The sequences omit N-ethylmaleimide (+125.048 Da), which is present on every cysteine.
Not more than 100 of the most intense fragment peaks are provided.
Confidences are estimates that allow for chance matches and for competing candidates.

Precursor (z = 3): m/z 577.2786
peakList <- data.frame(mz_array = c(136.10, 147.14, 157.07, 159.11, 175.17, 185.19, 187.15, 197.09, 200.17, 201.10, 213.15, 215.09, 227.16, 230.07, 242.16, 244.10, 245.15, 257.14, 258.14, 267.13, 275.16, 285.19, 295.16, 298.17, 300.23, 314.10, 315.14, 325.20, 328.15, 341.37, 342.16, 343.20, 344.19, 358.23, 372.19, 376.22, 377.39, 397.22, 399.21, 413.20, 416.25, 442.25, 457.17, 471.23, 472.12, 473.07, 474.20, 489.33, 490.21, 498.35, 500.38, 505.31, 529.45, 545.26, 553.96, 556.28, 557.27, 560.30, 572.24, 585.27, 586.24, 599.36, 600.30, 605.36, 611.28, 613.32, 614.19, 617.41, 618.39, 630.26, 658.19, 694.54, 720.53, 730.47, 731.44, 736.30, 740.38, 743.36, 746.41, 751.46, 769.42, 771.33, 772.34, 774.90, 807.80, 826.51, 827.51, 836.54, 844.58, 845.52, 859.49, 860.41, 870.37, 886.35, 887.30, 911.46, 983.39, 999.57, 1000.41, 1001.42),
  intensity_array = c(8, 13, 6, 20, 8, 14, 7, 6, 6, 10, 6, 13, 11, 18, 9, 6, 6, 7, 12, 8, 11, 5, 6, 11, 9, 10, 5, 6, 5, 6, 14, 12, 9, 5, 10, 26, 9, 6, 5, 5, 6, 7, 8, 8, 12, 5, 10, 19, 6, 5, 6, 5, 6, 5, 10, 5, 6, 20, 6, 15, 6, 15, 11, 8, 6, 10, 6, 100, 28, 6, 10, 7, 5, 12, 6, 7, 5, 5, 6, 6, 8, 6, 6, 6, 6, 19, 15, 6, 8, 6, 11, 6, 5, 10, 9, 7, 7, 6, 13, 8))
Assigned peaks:
y1: 147.14
y2: 275.16
y3: 376.22
y4: 489.33
y5: 560.30
y6: 617.41
y7: 730.47
y8: 844.58
b2: 342.16
b3: 457.17
b4: 585.27
b5: 771.33
b6: 886.35
b7: 1000.41
y2-18: 257.14
y2-17: 258.14
y3-18: 358.23
y6-18: 599.36
y8-18: 826.51
a2: 314.10
y9-18^2+ or y4-18: 471.23
imm. W: 159.11
y3 iso1: 377.39
y4 iso1: 490.21
b4 iso1: 586.24
y6 iso1: 618.39
y7 iso1: 731.44
y8 iso1: 845.52
b7 iso1: 1001.42
ID: ICDQWDNLGALTQK
Assignment confidence: very strong, 99%
Modifications: only the fixed ones
Formula: C75H116N20O25S
Matched intensity: 45%
Bonds covered: 12 of 13
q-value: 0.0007
Measured neutral mass: 1728.814 Da
Residues whose order the peaks leave open: I1-C2

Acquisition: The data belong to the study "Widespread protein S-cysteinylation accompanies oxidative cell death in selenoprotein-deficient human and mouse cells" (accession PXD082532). Species in the dataset: Homo sapiens and Mus musculus. Sample conditions: extract: in-gel tryptic digest. The sample was digested using trypsin. Peptides were fragmented with HCD and the spectra were recorded on Orbitrap Fusion Lumos. Fragment tolerance: 0.5 m/z.